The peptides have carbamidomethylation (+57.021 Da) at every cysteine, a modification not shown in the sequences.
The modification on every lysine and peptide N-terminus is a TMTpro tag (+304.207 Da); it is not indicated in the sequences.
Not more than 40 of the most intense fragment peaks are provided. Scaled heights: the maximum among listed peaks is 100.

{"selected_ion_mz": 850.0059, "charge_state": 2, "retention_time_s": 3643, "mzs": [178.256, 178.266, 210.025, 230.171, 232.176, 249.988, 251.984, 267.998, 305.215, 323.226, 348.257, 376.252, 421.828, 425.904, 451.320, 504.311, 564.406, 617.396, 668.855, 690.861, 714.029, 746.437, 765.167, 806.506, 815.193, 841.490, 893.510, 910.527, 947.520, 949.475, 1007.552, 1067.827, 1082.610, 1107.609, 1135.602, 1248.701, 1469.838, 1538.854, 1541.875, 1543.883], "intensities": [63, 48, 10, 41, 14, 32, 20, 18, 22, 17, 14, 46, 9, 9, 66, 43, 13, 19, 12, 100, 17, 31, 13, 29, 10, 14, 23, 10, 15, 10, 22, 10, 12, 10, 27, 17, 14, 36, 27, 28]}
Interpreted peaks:
451.320	y1
564.406	y2
806.506	y4
1082.610	y6
376.252	b1
504.311	b2
617.396	b3
746.437	b4
893.510	b5
1007.552	b6
1135.602	b7
1248.701	b8
348.257	a1
1107.609	a7
841.490	prec-17^2
305.215	cleaved tag
Plausible peptides:
1. AQLEFNQIK | 99%
Mods: only the fixed ones
Chemical formula: C65[13C]14H129N15[15N]4O21
Calculated monoisotopic mass: 1697.9962 Da
Error: +0.6 ppm
Intensity explained: 41%
Backbone bonds with an ion: 8 of 8
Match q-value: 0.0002
Precursor neutral mass: 1697.997 Da

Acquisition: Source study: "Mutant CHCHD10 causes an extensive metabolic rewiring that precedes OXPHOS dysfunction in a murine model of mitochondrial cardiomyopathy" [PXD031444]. The sample comes from Mus musculus. Experimental condition: material: heart. The proteins had been digested by trypsin. Fragment spectra were generated by HCD and measured on Orbitrap Fusion Lumos.